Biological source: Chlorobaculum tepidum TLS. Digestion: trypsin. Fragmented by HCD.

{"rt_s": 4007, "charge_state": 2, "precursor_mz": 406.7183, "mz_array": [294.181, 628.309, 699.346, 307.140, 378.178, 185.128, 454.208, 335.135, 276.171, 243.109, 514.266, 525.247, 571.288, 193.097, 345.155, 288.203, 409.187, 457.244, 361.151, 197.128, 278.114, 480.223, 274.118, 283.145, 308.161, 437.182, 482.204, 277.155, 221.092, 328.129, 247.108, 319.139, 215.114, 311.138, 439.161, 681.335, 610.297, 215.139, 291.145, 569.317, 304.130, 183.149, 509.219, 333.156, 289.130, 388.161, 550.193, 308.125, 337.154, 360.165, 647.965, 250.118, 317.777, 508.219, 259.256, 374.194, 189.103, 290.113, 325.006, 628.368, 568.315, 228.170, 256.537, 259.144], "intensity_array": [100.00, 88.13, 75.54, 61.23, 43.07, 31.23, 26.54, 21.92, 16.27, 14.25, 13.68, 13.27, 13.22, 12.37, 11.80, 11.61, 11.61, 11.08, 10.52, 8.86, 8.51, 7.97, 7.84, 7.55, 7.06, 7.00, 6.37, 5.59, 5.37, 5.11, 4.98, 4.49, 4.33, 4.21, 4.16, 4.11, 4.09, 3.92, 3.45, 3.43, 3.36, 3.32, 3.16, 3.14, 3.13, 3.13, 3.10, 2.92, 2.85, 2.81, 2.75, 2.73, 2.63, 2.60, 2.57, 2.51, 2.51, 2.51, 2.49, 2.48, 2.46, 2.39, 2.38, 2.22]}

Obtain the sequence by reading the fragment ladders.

Precursor (2+) at m/z 406.7183: neutral mass 811.422 Da.

y series, read from the C-terminus, starting from water plus a proton (19.018):
y2 294.181: +275.163 = tentatively F + K, order unknown
y3 457.244: +163.063 = Y
y4 514.266: +57.022 = G
y5 571.288: +57.022 = G
y6 628.309: +57.021 = G
y7 699.346: +71.037 = A
MH+ minus the last y ion: 113.08 = L/I

Result: LAGGGY{275.163}, incomplete where a mass is shown. Mass does not tell L from I, so L stands for either.

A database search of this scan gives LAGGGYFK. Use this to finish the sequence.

The gap of 275.163 is FK, calculated 275.163.
Its calculated mass is 811.423 Da, and the precursor gives 811.422.

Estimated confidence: very strong, 99%
Annotated peaks: b2 at 185.128 | int(GY-CO) at 193.097 | int(GY) at 221.092 | int(AGGG) at 243.109 | y2-H2O at 276.171 | y2-NH3 at 277.155 | int(GGY) at 278.114 | int(YF-CO) at 283.145 | y2 at 294.181 | int(YF) at 311.138 | int(GGGY) at 335.135 | y3 at 457.244 | y4 at 514.266 | y5 at 571.288 | y6 at 628.309 | y7 at 699.346